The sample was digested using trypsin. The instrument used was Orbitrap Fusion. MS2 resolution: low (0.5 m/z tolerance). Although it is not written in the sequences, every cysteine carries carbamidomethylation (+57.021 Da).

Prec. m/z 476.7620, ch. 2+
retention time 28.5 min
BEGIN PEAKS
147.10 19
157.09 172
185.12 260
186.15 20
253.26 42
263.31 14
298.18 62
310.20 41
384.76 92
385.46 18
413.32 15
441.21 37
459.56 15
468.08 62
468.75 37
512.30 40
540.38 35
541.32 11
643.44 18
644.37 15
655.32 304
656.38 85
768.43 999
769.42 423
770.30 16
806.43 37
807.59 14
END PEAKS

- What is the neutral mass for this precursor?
  951.509 Da, which is the difference m/z − 1.00728 multiplied by 2.

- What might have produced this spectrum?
  ALIDVMYK [99%]

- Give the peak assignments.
  147.10: y1+
157.09: a2+
185.12: b2+
298.18: b3+
310.20: y2+
384.76: y6++
441.21: y3+
512.30: b5+
540.38: y4+
541.32: y4+ isotope
655.32: y5+
656.38: y5+ isotope
768.43: y6+
769.42: y6+ isotope
806.43: b7+
807.59: b7+ isotope

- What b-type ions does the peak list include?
  b2, b3, b5 and b7.

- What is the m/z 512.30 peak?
  The signal at m/z 512.30 is annotated b5+: the first 5 residues (ALIDV), charge 1+.

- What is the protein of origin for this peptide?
  Histidinol-phosphate aminotransferase (hisC, A0ABT5USQ0), residues 229 to 236; number of other genes with the same peptide: 1.

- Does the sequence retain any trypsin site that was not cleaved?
  No missed sites.